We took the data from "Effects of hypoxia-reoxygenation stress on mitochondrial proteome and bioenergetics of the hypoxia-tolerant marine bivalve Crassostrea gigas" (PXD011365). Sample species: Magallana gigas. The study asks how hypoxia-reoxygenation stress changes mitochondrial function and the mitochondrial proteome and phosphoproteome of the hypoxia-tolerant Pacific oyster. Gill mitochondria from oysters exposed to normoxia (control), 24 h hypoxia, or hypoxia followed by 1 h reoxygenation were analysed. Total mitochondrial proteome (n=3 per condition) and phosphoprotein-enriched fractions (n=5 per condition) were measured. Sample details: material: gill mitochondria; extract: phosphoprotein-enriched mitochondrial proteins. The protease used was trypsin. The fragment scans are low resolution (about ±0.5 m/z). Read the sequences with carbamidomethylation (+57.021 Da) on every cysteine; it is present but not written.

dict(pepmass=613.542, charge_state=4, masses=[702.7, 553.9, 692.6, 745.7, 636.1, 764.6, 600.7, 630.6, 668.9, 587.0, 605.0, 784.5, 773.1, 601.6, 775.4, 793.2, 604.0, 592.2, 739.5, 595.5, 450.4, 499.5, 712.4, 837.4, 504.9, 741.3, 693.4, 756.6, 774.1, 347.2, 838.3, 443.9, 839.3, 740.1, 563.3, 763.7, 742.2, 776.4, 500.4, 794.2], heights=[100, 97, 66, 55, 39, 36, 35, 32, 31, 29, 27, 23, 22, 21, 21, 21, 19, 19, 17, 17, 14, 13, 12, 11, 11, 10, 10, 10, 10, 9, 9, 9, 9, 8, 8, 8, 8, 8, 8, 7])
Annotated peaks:
| m/z | ion |
|---|---|
| 450.4 | y8^2 |
| 600.7 | y11^2 |
| 636.1 | y12^2 |
| 692.6 | y13^2 |
| 756.6 | y14^2 |
| 504.9 | y14^3 |
| 553.9 | y15^3 |
| 630.6 | y17^3 |
| 668.9 | y18^3 |
| 702.7 | y19^3 |
| 745.7 | y20^3 |
| 764.6 | y21^3 |
| 347.2 | b3 |
| 563.3 | b5 |
| 793.2 | b7 |
| 712.4 | b13^2 |
| 794.2 | b7 isotope |
Best hit: CGETDDDFKLAGNEGVKPLTER
Estimated probability: 99%
Other contenders: -
PTMs: only the fixed ones
Monoisotopic mass: 2450.1384 Da
Bonds covered: 12 of 21
Source protein: Methyltransferase FkbM domain-containing protein (CGI_10006333, K1PVI5)
Residues: 83-104
Observed mass: 2450.139 Da
Residues whose order the peaks leave open: G12-N13, G15-R22